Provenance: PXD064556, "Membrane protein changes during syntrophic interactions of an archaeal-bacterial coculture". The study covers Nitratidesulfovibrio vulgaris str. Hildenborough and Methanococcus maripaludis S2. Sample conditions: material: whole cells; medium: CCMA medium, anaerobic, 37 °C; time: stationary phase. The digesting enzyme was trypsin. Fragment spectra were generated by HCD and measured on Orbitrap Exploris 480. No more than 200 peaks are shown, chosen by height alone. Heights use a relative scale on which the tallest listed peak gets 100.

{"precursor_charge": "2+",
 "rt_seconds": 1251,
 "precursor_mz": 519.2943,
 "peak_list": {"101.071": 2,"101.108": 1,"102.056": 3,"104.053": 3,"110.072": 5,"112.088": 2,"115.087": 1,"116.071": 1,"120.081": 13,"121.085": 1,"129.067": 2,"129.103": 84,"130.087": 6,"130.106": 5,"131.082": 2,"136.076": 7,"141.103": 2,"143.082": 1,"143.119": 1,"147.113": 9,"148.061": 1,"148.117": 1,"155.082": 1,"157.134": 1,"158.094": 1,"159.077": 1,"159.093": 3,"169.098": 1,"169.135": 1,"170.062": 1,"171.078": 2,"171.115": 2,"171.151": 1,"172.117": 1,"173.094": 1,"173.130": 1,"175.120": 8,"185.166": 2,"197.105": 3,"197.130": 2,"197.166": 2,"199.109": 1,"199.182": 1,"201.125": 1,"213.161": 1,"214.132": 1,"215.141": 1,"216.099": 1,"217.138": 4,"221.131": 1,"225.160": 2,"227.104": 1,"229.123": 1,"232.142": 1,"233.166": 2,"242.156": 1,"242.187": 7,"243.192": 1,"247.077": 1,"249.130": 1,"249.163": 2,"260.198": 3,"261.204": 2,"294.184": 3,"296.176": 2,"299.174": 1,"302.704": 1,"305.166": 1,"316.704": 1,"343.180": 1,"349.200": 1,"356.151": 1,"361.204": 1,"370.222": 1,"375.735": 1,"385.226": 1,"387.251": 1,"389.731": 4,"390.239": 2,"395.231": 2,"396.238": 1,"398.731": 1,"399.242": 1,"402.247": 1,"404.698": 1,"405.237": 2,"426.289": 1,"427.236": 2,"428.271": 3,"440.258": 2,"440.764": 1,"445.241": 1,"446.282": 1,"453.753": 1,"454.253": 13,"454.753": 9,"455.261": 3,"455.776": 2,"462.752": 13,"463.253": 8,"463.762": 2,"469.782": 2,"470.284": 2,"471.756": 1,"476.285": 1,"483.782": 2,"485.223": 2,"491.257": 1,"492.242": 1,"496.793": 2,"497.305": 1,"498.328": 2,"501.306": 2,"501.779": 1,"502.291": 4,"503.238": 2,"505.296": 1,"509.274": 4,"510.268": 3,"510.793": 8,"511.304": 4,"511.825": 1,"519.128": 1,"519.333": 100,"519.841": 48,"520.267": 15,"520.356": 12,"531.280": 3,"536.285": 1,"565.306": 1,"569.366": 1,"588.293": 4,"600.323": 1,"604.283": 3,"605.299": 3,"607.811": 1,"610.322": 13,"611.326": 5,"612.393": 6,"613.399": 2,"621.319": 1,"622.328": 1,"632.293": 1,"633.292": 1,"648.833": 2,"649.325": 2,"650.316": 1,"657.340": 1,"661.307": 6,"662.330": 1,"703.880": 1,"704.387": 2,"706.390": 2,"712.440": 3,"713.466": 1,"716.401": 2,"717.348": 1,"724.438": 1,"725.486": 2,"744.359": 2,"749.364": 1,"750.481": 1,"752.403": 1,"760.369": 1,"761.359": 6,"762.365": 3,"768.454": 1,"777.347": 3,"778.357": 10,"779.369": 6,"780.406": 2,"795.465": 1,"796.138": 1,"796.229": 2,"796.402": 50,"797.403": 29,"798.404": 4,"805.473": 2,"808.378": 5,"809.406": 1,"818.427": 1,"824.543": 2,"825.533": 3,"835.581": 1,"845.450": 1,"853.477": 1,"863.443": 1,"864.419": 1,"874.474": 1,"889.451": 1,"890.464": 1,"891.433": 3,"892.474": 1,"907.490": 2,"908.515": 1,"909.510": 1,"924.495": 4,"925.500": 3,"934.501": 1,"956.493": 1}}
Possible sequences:
1. LKWTNTFK: 99%
Precursor mass error: +3.4 ppm; Bond coverage: 7 of 7; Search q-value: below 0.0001; Neutral mass: 1036.574 Da; Stretches of unproven order: none
Peak identities: y1-H2O 129.103; y6 796.402; y6 isotope 797.403; Imm-F 120.081; y7++ 462.752; y5 610.322; y1 147.113; y7++ isotope 463.253; b2 242.187; y1-NH3 130.087; y1-H2O isotope 130.106; y5 isotope 611.326; y6 2nd isotope 798.404; y7 924.495; y4 509.274; b4-H2O 511.304; y2 294.184; Imm-W 159.093; b3 428.271; y7 isotope 925.500; y3 395.231; b2-NH3 225.160; Imm-F isotope 121.085; y1 isotope 148.117; b2 isotope 243.192; y3 isotope 396.238; Imm-K 101.108